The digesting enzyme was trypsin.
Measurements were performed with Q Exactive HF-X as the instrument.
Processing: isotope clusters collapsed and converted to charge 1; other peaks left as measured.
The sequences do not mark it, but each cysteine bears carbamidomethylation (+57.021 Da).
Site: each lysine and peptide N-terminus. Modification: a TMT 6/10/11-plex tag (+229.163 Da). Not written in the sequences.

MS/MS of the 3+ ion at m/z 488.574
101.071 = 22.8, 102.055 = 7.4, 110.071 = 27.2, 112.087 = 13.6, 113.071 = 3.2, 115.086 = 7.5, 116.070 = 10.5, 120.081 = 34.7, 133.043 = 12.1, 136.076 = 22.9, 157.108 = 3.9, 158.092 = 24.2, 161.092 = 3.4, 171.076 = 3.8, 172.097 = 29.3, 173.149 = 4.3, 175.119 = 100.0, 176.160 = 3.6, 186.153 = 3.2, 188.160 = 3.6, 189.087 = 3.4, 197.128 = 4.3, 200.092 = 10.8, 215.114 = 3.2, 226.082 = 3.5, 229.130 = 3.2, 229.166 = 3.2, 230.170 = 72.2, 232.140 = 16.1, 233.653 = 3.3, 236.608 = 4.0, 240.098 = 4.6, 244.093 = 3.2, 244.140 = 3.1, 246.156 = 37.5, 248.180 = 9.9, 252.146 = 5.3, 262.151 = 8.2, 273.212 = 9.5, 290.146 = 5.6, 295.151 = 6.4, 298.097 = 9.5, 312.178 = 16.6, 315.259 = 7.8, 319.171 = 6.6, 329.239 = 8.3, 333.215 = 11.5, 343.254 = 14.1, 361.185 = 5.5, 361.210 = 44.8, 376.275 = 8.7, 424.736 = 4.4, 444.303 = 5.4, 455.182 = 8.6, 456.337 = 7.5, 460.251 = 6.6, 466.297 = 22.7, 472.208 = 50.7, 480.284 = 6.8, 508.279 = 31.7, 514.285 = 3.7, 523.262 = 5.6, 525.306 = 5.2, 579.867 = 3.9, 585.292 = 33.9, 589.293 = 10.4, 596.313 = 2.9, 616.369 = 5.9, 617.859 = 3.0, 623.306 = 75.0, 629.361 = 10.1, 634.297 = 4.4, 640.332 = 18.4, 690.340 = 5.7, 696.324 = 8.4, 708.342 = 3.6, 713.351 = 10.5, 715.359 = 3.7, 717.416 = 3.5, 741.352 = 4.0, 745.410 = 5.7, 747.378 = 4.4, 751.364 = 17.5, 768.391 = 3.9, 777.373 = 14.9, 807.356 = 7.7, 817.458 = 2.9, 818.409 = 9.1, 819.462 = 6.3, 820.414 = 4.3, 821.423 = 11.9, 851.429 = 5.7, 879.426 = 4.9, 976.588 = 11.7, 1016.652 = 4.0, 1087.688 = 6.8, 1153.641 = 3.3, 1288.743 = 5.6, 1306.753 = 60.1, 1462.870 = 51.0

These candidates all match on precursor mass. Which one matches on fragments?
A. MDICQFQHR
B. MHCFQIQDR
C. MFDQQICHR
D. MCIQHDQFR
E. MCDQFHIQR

Candidate C. Matching the b and y ions to the spectrum gives 4 for A, 3 for B, 11 for C, 2 for D and 2 for E.

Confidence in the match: 99%
Interpreted peaks: 101.071 (imm Q) | 110.071 (imm H) | 112.087 (imm R-NH3) | 120.081 (imm F) | 133.043 (imm C(cam)) | 157.108 (y1-H2O) | 158.092 (y1-NH3) | 175.119 (y1) | 230.170 (whole tag) | 236.608 (y3^2+) | 295.151 (y2-NH3) | 312.178 (y2) | 333.215 (a1) | 361.210 (b1) | 455.182 (y3-NH3) | 472.208 (y3) | 480.284 (a2) | 508.279 (b2) | 585.292 (y4) | 623.306 (b3) | 696.324 (y5-NH3) | 713.351 (y5) | 751.364 (b4) | 851.429 (a5) | 879.426 (b5)